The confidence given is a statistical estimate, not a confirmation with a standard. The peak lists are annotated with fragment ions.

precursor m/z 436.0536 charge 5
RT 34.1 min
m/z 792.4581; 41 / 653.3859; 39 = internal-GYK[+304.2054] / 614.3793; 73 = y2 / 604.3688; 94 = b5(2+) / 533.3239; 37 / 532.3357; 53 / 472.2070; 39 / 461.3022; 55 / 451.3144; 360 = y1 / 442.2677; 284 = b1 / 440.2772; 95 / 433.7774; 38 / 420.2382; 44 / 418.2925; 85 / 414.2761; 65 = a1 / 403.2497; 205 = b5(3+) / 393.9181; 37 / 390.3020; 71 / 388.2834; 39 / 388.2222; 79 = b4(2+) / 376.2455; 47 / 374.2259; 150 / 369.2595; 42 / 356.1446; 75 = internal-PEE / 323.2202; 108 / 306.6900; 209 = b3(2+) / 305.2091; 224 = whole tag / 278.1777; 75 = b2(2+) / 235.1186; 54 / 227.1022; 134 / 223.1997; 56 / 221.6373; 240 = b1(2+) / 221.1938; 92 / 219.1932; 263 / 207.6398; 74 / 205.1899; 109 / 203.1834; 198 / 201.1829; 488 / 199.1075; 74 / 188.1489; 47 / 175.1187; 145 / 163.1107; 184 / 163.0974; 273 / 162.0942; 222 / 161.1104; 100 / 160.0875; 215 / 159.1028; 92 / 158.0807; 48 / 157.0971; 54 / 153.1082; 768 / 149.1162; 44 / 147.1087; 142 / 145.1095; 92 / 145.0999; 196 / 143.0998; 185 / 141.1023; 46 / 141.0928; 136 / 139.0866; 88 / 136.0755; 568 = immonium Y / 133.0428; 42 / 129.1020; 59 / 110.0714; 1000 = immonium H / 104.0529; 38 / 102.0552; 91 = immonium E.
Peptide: [+304.2054]-HLGYK[+304.2054]PEEYK[+304.2054] (0.99)
Chemical formula: C80[13C]21H158N23[15N]3O26
Precursor error: -6.4 ppm
Matched intensity: 39%
Protein match: Unconventional myosin-Ic (MYO1C, O00159)
Location: 700-709
Taxon: Homo sapiens
Neutral mass: 2175.232 Da

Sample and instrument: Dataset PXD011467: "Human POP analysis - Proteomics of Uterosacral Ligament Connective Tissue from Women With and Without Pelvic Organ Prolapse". Taxon: Homo sapiens. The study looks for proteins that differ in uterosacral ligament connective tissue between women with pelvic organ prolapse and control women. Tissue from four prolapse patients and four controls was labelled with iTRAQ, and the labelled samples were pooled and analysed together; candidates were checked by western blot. Conditions of this sample: material: uterosacral ligament connective tissue. The peptides result from digestion with trypsin. Instrument of acquisition: Q Exactive.